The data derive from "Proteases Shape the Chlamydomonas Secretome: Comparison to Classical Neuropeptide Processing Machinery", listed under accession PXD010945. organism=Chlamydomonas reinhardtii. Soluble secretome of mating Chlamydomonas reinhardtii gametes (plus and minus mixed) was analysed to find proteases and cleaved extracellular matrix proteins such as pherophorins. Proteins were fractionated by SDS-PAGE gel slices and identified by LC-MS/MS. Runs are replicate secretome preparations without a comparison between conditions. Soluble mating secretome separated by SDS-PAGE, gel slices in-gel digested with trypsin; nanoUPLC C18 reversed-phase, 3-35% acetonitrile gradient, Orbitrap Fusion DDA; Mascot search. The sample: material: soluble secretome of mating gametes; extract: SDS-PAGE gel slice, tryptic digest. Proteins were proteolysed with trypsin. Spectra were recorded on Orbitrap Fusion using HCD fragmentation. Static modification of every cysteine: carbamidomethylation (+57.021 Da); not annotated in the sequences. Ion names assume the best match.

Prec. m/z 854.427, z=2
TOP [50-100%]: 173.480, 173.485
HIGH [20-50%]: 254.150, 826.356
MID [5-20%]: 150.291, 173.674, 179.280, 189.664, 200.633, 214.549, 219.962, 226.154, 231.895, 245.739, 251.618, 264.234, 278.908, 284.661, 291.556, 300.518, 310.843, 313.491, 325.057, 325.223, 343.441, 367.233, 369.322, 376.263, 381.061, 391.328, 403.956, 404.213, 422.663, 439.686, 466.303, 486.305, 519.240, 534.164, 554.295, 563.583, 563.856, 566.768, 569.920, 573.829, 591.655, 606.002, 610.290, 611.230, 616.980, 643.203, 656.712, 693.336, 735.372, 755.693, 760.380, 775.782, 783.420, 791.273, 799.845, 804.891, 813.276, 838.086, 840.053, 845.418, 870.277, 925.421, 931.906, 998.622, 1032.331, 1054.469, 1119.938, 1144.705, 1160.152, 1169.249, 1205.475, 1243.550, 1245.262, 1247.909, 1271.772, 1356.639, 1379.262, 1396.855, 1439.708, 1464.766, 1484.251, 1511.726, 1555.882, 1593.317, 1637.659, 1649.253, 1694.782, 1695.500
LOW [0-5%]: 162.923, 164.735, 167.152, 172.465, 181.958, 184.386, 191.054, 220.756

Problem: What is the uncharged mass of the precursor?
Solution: 1706.839 Da; that is (m/z − 1.00728) times 2.

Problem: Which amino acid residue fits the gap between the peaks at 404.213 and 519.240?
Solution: Difference 115.027, in line with asparagine (N) with deamidation (residue mass 115.027).

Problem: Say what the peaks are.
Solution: 404.213 -> y(4)+ | 519.240 -> y(5)+ +N[+0.9840] | 826.356 -> y(8)+ +GYS | 925.421 -> y(9)+ +V | 1054.469 -> y(10)+ +E | 1511.726 -> y(15)+ | 804.891 -> y(16)++ +P | 254.150 -> b(3)+ +VPG | 466.303 -> b(5)+ +VL | 783.420 -> b(8)+ +STE | 226.154 -> a(3)+ | 845.418 -> prec-H2O++

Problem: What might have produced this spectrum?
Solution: VPGVLSTEVGYSN[+0.9840]GEAK
P(correct): 0.95
Could also be: none found

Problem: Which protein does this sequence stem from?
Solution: peptidylprolyl isomerase (CHLRE_01g012150v5, A0A2K3E5I4), residues 190 to 206.

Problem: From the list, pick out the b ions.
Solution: b3, b5 and b8.

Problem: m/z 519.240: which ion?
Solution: The peak at m/z 519.240 is assigned to y(5)+, which represents the last 5 residues (NGEAK), charge 1+.

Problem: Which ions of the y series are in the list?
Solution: y4, y5, y8, y9, y10, y15 and y16.